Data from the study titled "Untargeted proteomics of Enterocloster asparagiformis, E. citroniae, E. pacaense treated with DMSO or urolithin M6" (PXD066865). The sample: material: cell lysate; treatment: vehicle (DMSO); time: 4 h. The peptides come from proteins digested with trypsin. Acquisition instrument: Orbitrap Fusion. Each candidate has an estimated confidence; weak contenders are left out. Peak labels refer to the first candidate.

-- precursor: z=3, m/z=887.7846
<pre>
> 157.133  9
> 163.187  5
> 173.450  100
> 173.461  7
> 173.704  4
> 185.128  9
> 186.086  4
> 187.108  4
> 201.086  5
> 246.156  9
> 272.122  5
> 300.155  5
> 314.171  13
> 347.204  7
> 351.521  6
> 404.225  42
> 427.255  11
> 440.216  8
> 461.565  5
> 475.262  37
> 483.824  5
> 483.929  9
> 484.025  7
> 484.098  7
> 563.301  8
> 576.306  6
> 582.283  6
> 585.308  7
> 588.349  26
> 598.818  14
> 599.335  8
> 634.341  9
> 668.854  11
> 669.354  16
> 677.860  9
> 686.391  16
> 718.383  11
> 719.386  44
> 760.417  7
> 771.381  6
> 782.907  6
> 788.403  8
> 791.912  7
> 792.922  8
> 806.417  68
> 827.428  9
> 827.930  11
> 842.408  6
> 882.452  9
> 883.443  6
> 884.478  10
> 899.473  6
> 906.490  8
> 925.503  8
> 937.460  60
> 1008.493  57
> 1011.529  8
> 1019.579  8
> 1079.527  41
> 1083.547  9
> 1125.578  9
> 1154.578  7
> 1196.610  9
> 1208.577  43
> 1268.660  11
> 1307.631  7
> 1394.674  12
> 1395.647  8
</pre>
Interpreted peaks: 157.13 (a_2), 185.13 (b_2), 186.09 (NA internal), 187.11 (SV internal), 201.09 (AE internal), 246.16 (y_2), 272.12 (EAA internal), 300.16 (VEA internal), 314.17 (b_3), 347.20 (y_3), 404.23 (y_4), 427.26 (b_4), 440.22 (PDLN internal), 475.26 (y_5), 563.30 (b_10++), 582.28 (PDLNAA internal), 588.35 (y_6), 598.82 (b_11++), 634.34 (b_12++), 668.85 (b_13-H2O++), 669.35 (b_13-H2O++ isotope), 677.86 (b_13++), 686.39 (b_6), 718.38 (b_14-H2O++), 719.39 (y_7), 782.91 (b_15-H2O++), 788.40 (y_8-H2O), 791.91 (b_15++), 806.42 (y_8), 827.43 (b_16++), 827.93 (b_16++ isotope), 882.45 (y_18++), 937.46 (y_9), 1008.49 (y_10), 1079.53 (y_11), 1208.58 (y_12), 1307.63 (y_13), 1394.67 (y_14)
Peptide matches:
1. IAELKMPDLNAASVEAAMSMIAGTAR	high
Mods: none
Elemental formula: C112H193N31O37S3
Precursor mass error: -0.6 ppm
Explained intensity: 69%
Bonds covered: 20 of 25
Protein: Large ribosomal subunit protein uL11 (rplK, C0DBQ9)
Position in protein: 108-133
Organism: [Clostridium] asparagiforme